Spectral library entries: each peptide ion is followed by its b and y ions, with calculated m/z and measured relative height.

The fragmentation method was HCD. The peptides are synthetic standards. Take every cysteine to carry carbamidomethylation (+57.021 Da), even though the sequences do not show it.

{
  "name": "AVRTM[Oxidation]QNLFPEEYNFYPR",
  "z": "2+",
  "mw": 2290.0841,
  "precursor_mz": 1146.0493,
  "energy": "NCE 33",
  "peak_list": [[272.172, 43, "y2"], [859.410, 43, "y6"], [988.452, 29, "y7"], [1077.551, 29, "b9"], [1214.548, 100, "y9"], [1361.616, 57, "y10"], [1474.700, 14, "y11"], [1588.743, 14, "y12"]]
}

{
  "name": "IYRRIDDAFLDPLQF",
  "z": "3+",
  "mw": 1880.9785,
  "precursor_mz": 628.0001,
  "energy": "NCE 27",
  "peak_list": [[166.086, 13, "y1"], [294.145, 8, "y2"], [409.238, 3, "b6++"], [466.751, 4, "b7++"], [502.270, 1, "b8++"], [504.282, 1, "y4"], [575.804, 5, "b9++"], [632.346, 8, "b10++"], [689.859, 100, "b11++"], [738.386, 25, "b12++"], [794.928, 39, "b13++"], [817.468, 1, "b6"], [858.957, 12, "b14++"], [932.495, 1, "b7"]]
}

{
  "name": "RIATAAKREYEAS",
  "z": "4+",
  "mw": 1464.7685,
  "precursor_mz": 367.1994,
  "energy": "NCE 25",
  "peak_list": [[106.050, 100, "y1"], [177.087, 5, "y2"], [270.192, 41, "b2"], [341.230, 57, "b3"], [387.556, 8, "b10+++"], [430.570, 55, "b11+++"], [437.230, 6, "y12+++"], [442.277, 42, "b4"], [454.249, 100, "b12+++"], [499.299, 13, "b9++"], [512.757, 11, "y9++"], [513.314, 45, "b5"], [563.280, 7, "y10++"], [580.830, 12, "b10++"], [584.352, 15, "b6"], [645.352, 62, "b11++"]]
}

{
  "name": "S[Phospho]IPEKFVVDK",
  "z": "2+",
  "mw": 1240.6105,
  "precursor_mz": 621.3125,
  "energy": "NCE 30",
  "peak_list": [[147.113, 8, "y1"], [262.140, 8, "y2"], [281.090, 1, "b2"], [361.208, 3, "y3"], [460.277, 2, "y4"], [481.271, 100, "y8++"], [537.813, 2, "y9++"], [548.260, 2, "b9++"], [607.345, 4, "y5"], [735.440, 5, "y6"], [864.483, 5, "y7"], [961.535, 30, "y8"]]
}

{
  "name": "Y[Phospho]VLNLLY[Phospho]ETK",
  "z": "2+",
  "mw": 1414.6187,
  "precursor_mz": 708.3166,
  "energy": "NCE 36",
  "peak_list": [[147.113, 58, "y1"], [248.160, 22, "y2"], [343.105, 54, "b2"], [620.233, 100, "y4"], [733.317, 78, "y5"], [846.401, 36, "y6"], [960.444, 57, "y7"], [1073.528, 37, "y8"]]
}

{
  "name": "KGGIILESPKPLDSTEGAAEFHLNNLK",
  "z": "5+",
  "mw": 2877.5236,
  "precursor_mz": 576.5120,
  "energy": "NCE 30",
  "peak_list": [[147.113, 18, "y1"], [186.124, 1, "b2"], [260.197, 7, "y2"], [291.702, 2, "b6++"], [356.229, 18, "b4"], [369.716, 9, "y6++"], [374.240, 3, "y3"], [443.251, 12, "y7++"], [469.313, 48, "b5"], [488.283, 17, "y4"], [507.772, 14, "y8++"], [543.291, 31, "y9++"], [560.840, 3, "b11++"], [578.809, 16, "y10++"], [582.397, 28, "b6"], [601.367, 19, "y5"], [607.320, 100, "y11++"], [617.382, 7, "b12++"], [619.311, 2, "y17+++"], [671.841, 31, "y12++"], [674.895, 33, "b13++"], [711.440, 23, "b7"], [718.411, 11, "b14++"], [722.365, 11, "y13++"], [723.371, 5, "y20+++"], [738.426, 26, "y6"], [766.385, 3, "y21+++"], [768.935, 6, "b15++"], [798.472, 16, "b8"], [879.469, 16, "y24+++"], [885.494, 20, "y7"], [928.463, 5, "y17++"], [1014.537, 9, "y8"], [1023.620, 3, "b10"], [1085.574, 9, "y9"]]
}

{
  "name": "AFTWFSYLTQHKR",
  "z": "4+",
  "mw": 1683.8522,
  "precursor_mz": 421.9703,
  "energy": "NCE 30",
  "peak_list": [[175.119, 37, "y1"], [219.113, 32, "b2"], [220.640, 4, "y3++"], [261.493, 1, "y6+++"], [284.669, 5, "y4++"], [303.214, 20, "y2"], [315.847, 2, "y7+++"], [320.160, 26, "b3"], [335.193, 58, "y5++"], [391.735, 98, "y6++"], [440.273, 43, "y3"], [473.267, 58, "y7++"], [506.240, 4, "b4"], [516.783, 87, "y8++"], [568.331, 40, "y4"], [590.317, 30, "y9++"], [669.379, 100, "y5"], [683.357, 2, "y10++"], [782.463, 45, "y6"], [945.526, 7, "y7"], [1032.558, 6, "y8"]]
}